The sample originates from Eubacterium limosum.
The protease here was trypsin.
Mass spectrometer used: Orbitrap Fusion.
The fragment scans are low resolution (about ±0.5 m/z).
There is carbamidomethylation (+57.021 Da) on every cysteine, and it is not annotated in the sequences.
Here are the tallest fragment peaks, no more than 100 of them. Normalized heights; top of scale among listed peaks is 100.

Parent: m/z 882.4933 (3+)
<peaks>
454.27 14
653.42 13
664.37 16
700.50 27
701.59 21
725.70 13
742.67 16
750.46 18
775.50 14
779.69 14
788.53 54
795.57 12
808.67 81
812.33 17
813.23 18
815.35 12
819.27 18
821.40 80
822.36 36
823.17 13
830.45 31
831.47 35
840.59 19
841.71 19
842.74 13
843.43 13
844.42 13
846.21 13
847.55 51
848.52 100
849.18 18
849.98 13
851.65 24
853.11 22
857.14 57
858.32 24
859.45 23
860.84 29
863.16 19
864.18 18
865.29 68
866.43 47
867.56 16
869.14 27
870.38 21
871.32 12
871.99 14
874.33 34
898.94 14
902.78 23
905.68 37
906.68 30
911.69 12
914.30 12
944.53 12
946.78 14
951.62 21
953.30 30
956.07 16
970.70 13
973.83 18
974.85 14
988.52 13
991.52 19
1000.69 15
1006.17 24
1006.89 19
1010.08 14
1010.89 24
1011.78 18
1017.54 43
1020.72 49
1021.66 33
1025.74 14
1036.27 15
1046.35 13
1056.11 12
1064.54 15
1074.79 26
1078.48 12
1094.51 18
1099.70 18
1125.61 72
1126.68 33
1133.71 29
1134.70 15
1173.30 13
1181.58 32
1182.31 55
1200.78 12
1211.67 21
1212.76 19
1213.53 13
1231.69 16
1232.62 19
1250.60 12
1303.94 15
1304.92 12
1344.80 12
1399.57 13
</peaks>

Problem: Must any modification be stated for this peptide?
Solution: No, none.

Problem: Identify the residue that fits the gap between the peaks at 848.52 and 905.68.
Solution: The observed gap, 57.16, agrees with the residue mass of glycine (G), 57.02.

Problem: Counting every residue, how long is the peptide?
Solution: Length: 24 residues.

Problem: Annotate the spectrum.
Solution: [(848.52, "y7"), (905.68, "y8 +G"), (1020.72, "y9 +D"), (1133.71, "y10 +L"), (1303.94, "y12 +GL"), (953.30, "y17^2"), (1017.54, "y18^2 +K"), (1074.79, "y19^2 +D"), (1181.58, "y21^2 +IT"), (788.53, "y21^3"), (821.40, "y22^3 +V"), (951.62, "b9"), (1211.67, "b11 +ME"), (700.50, "b13^2 +MG"), (1250.60, "b23^2"), (1021.66, "y9 isotope"), (1134.70, "y10 isotope"), (1212.76, "b11 isotope"), (1304.92, "y12 isotope")]

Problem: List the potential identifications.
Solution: ALVITDKPLMEMGLLDGFLEALKK
Assignment confidence: 99%
Runners-up: none

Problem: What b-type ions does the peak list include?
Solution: b9, b11, b13 and b23.

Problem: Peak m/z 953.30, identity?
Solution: The annotation at m/z 953.30 is y17^2, which stands for the last 17 residues (PLMEMGLLDGFLEALKK), charge 2+.

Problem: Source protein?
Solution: Iron-containing alcohol dehydrogenase (PTZ04_01670, A0ABT5UJG5), residues 51 to 74; number of other genes with the same peptide: 2.

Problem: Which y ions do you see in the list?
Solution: y7, y8, y9, y10, y12, y17, y18, y19, y21 and y22.